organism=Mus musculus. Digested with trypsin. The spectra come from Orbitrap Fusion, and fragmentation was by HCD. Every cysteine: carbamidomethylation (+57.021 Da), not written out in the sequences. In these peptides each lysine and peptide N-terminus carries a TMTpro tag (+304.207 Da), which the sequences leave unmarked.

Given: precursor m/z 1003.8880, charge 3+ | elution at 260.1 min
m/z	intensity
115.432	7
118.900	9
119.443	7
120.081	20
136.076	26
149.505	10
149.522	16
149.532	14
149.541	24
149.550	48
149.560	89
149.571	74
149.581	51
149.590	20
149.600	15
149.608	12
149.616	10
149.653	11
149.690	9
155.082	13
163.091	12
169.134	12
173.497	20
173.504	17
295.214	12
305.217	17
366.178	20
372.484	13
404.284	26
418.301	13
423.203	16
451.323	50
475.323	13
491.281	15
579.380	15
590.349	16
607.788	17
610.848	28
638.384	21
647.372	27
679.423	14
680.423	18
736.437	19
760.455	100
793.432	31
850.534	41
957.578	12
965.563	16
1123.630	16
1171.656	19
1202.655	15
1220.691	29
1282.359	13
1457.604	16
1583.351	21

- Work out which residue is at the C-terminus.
  Lysine, K.

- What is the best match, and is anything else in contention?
  * GEVGLPGLSGPVGPPGNPGTN[+0.9840]GLTGAK (high)

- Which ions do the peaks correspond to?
  760.455 is b5, 451.323 is y1, 850.534 is y6, 793.432 is y14++, 1220.691 is y10, 610.848 is y10++, 647.372 is b4, 366.178 is internal PPGN, 680.423 is y4, 305.217 is intact tag, 965.563 is y7, 590.349 is b3, 1123.630 is y9, 423.203 is internal PGNPG, 491.281 is b2, 579.380 is y3